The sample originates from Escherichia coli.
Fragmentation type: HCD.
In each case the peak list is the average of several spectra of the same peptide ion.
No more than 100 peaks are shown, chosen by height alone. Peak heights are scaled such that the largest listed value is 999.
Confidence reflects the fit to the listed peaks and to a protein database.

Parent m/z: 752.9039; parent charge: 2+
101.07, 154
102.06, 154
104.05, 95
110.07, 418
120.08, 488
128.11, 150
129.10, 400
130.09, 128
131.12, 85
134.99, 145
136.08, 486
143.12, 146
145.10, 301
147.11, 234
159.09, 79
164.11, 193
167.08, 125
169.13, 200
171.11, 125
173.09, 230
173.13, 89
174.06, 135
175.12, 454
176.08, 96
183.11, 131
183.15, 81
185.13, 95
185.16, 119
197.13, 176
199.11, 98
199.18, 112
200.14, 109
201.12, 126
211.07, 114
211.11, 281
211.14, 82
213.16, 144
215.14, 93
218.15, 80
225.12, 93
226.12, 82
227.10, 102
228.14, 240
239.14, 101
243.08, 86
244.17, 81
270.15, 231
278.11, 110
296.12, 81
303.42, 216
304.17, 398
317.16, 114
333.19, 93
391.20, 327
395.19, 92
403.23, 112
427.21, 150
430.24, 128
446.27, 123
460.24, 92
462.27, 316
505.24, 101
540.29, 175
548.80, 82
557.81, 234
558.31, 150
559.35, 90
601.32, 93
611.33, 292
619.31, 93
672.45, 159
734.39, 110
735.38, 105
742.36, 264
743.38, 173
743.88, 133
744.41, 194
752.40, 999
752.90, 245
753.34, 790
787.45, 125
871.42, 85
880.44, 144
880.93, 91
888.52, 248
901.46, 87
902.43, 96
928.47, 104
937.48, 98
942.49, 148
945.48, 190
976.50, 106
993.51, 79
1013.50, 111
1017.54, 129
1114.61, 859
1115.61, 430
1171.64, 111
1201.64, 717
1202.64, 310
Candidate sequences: {"IW(+3.99)SPETDLLLASR": "confident"}
Modified residues: oxidation to kynurenine on W2
Explained intensity: 28%
Protein's organism: Escherichia coli
Order not fixed by the main ion series: I1-W2, P4-E5, T6-D7, A11-S12
Peak labels:
| m/z | ion |
|---|---|
| 1114.61 | y10 |
| 1201.64 | y11 |
| 175.12 | y1 |
| 1115.61 | y10 13C |
| 304.17 | b2 |
| 391.20 | b3 |
| 1202.64 | y11 13C |
| 888.52 | y8 |
| 752.90 | parent^2 |
| 557.81 | y10^2 |
| 672.45 | y6 |
| 102.06 | imm. E |
| 558.31 | y10^2 13C |
| 446.27 | y4 |
| 333.19 | y3 |
| 601.32 | y11^2 |
| 559.35 | y5 |
| 548.80 | y10-H2O^2 |
| 159.09 | imm. W |